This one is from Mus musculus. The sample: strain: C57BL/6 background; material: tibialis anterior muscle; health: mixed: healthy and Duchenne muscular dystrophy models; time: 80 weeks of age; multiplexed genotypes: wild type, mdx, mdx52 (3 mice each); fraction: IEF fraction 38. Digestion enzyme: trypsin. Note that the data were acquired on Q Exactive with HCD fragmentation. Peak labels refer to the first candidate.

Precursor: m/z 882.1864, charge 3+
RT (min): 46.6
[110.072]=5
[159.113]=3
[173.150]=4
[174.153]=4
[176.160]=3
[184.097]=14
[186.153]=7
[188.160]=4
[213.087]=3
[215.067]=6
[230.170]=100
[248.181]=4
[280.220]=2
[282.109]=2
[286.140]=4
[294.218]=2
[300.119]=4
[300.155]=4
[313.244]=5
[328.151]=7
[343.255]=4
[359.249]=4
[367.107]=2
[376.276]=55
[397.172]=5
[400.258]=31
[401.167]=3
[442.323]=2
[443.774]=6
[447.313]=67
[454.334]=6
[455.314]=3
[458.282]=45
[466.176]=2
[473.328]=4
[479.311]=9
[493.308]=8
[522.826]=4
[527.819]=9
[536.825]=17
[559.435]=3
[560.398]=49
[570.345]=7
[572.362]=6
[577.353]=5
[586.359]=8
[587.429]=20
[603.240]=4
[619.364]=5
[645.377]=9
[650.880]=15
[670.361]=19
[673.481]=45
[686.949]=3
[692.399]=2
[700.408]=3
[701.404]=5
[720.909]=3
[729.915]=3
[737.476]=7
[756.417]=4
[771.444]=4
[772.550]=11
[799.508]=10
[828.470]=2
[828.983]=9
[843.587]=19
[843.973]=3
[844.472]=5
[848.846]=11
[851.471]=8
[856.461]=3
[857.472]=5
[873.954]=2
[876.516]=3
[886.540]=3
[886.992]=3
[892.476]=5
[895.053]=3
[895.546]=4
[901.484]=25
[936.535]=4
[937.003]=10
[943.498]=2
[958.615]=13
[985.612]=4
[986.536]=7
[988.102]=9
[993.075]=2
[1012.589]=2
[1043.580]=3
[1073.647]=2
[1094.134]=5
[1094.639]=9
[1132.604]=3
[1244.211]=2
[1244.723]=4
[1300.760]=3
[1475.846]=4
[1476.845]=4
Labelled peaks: 376.276 is y1; 447.313 is y2; 560.398 is y3; 673.481 is y4; 772.550 is y5; 843.587 is y6; 958.615 is y7; 587.429 is b1; 294.218 is b1(2+); 799.508 is b3; 400.258 is b3(2+); 886.540 is b4; 443.774 is b4(2+); 985.612 is b5; 493.308 is b5(2+); 536.825 is b6(2+); 586.359 is b7(2+); 1300.760 is b8; 650.880 is b8(2+); 701.404 is b9(2+); 729.915 is b10(2+); 843.973 is b11(2+); 901.484 is b12(2+); 937.003 is b13(2+); 986.536 is b14(2+); 359.249 is y1-NH3; 527.819 is b6-H2O(2+); 577.353 is b7-H2O(2+); 692.399 is b9-H2O(2+); 720.909 is b10-H2O(2+); 892.476 is b12-H2O(2+); 559.435 is a1; 876.516 is precursor-NH3(3+); 213.087 is int PD; 282.109 is int PDS-H2O; 286.140 is int GK[Succinyl]; 300.119 is int PDS; 401.167 is int GK[Succinyl]D; 230.170 is tag ion; 844.472 is b11(2+) iso1
Match: [TMT6plex]-K[TMT6plex]PDSVSVETGK[Succinyl]DAVILAK[TMT6plex]
Reliability: 90%
Mods: a TMT 6/10/11-plex tag on the N-terminus, a TMT 6/10/11-plex tag on K1, succinylation on K11 and a TMT 6/10/11-plex tag on K18; Precursor mass error: +2.7 ppm; Explained intensity: 64%; Bonds covered: 16 of 17; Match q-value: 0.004; From protein: Myosin-binding protein C, fast-type (Mybpc2, Q5XKE0); Residues: 53-70; Protein's organism: Mus musculus; Residues whose order the peaks leave open: P2-D3